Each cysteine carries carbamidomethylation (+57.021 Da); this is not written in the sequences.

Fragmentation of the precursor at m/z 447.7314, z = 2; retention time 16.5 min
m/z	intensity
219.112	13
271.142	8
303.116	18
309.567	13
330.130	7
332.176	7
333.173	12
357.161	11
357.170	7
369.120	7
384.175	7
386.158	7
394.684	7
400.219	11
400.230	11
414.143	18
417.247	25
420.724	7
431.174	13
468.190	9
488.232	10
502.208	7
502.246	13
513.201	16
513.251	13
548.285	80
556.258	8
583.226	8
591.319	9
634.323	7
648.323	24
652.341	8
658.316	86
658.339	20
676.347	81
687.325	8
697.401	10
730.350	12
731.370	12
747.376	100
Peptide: FAQMNGVK
Match confidence: confident
Error: +5.9 ppm
Cleavages seen: 4 of 7
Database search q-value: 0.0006
Protein match: Valine--tRNA ligase (valS, Q57DG5)
Protein positions: 614-621
Order not shown by the fragments: N5-K8
Peak identities: 417.247 y4, 548.285 y5, 676.347 y6, 747.376 y7, 219.112 b2, 400.219 y4-NH3, 730.350 y7-NH3, 271.142 internal-NGV

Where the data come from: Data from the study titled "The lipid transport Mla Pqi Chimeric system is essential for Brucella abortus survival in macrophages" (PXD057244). organism=Brucella abortus. Experimental condition: material: cell lysate; extract: Strep-tag affinity pull-down of MpcA (MagStrep XT beads). The protease here was trypsin. MS used: timsTOF Pro.